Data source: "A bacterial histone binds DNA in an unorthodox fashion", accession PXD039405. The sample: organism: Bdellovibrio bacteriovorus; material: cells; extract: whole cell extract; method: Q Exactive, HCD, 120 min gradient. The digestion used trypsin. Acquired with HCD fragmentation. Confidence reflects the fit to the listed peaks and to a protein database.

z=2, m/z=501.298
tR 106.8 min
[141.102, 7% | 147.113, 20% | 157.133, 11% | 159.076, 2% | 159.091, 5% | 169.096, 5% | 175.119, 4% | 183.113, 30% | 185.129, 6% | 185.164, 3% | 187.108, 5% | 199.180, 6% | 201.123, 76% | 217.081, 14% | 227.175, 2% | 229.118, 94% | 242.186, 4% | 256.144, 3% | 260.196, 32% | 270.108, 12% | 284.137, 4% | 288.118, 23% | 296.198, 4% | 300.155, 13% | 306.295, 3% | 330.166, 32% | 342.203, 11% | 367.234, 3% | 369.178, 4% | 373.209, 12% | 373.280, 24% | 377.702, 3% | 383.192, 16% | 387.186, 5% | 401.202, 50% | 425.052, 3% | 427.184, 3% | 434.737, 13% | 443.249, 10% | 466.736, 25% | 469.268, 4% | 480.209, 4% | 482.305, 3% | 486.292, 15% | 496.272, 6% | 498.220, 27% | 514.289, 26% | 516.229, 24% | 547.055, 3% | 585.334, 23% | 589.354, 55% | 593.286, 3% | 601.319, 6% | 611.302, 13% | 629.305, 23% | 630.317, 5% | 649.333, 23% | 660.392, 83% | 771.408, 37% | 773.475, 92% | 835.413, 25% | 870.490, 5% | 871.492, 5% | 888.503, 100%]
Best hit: IDLASEIIK 99%
Modifications: none; Calculated mass: 1000.5805 Da; Share of listed intensity explained: 66%; Taxon: Bdellovibrio bacteriovorus; Observed mass: 1000.581 Da
Labelled peaks: 147.113: y(1) | 260.196: y(2) | 373.280: y(3) | 589.354: y(5) | 660.392: y(6) | 773.475: y(7) | 888.503: y(8) | 229.118: b(2) | 342.203: b(3) | 242.186: y(2)-H2O | 870.490: y(8)-H2O | 611.302: b(6)-H2O | 201.123: a(2) | 157.133: int. LA-CO | 159.076: int. AS | 185.129: int. LA | 199.180: int. II-CO | 217.081: int. SE | 227.175: int. II | 270.108: int. ASE-H2O | 288.118: int. ASE | 300.155: int. DLA | 330.166: int. SEI | 387.186: int. DLAS | 401.202: int. LASE | 443.249: int. SEII | 871.492: y(8)-H2O 13C